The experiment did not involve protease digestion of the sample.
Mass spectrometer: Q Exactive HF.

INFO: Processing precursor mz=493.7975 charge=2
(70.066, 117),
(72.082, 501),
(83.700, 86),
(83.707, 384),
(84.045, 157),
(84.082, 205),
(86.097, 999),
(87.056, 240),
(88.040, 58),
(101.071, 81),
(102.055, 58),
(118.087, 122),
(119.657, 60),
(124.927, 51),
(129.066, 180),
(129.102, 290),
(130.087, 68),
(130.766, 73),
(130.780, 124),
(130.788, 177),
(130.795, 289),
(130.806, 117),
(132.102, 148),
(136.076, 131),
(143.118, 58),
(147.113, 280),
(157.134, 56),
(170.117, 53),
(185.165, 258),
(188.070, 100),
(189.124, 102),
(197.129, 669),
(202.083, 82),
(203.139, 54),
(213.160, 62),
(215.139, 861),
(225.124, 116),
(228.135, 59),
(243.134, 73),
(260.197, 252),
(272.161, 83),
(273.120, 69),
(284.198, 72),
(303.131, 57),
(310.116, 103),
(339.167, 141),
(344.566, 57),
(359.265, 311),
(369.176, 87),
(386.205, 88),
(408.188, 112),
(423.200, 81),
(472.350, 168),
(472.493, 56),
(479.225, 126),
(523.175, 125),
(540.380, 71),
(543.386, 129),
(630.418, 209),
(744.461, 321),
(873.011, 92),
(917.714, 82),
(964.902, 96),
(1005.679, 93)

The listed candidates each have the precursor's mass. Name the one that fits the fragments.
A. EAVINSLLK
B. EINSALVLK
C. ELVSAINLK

(B)

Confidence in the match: 99%
Ion assignments:
- y1, 147.113
- y2, 260.197
- y3, 359.265
- y4, 472.350
- y5, 543.386
- y6, 630.418
- y7, 744.461
- b2, 243.134
- y1-H2O, 129.102
- y1-NH3, 130.087
- b2-H2O, 225.124
- b3-H2O, 339.167
- a1, 102.055
- a2, 215.139
- internal LV-CO, 185.165
- internal NS, 202.083
- internal LV, 213.160
- internal IN, 228.135
- internal SAL, 272.161
- internal NSA, 273.120
- internal ALV, 284.198
- internal INSA, 386.205
- imm(V), 72.082
- imm(E-H2O), 84.045
- imm(K-NH3), 84.082
- imm(L/I), 86.097
- imm(N), 87.056